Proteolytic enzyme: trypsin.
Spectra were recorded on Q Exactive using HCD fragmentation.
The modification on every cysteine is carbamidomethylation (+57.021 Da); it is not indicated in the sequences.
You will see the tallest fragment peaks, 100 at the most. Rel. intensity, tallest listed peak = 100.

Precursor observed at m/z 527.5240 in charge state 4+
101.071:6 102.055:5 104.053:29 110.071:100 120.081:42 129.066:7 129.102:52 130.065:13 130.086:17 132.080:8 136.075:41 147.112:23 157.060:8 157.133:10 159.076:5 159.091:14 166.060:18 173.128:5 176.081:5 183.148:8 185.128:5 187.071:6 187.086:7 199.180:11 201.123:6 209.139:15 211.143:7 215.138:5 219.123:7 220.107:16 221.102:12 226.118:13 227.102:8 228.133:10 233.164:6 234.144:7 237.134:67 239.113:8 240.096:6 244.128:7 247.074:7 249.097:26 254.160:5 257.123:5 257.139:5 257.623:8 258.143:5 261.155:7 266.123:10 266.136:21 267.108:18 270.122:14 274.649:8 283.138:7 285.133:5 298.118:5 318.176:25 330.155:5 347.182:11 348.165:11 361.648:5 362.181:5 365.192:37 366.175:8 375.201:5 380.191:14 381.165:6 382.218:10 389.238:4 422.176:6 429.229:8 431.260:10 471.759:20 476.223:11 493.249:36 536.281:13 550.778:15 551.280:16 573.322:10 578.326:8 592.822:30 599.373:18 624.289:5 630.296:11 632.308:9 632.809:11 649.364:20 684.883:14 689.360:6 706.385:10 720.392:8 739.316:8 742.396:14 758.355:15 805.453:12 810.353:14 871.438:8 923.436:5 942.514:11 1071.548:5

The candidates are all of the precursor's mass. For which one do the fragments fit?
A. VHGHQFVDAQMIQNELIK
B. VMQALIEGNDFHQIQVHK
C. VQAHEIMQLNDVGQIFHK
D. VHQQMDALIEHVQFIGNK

Answer: D
Matched b and y ions: 2 for A, 1 for B, 3 for C and 22 for D.

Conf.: 99%
Fragment annotation: 147.11 y1; 261.16 y2; 318.18 y3; 431.26 y4; 578.33 y5; 706.39 y6; 805.45 y7; 942.51 y8; 471.76 y8^2; 1071.55 y9; 536.28 y9^2; 592.82 y10^2; 649.36 y11^2; 684.88 y12^2; 742.40 y13^2; 237.13 b2; 365.19 b3; 493.25 b4; 624.29 b5; 739.32 b6; 810.35 b7; 923.44 b8; 129.10 y1-H2O; 130.09 y1-NH3; 244.13 y2-NH3; 689.36 y6-NH3; 219.12 b2-H2O; 347.18 b3-H2O; 348.17 b3-NH3; 476.22 b4-NH3; 361.65 b6-NH3^2; 209.14 a2; 157.13 internal-AL-CO; 159.08 internal-DA-CO; 185.13 internal-AL; 187.07 internal-DA; 228.13 internal-VQ; 239.11 internal-EH-CO; 247.07 internal-MD; 249.10 internal-EH-H2O; 257.12 internal-QQ; 266.12 internal-HQ; 267.11 internal-EH; 362.18 internal-IEH-H2O; 366.18 internal-EHV; 375.20 internal-VQF; 380.19 internal-IEH; 101.07 Q immonium; 102.06 E immonium; 104.05 M immonium; 110.07 H immonium; 120.08 F immonium
Probable co-eluting peptide: RPNFDQIIPILEK, 3+, precursor 528.30. Ions: 254.16 b2; 389.24 y3; 599.37 y5; 630.30 b5; 758.36 b6; 871.44 b7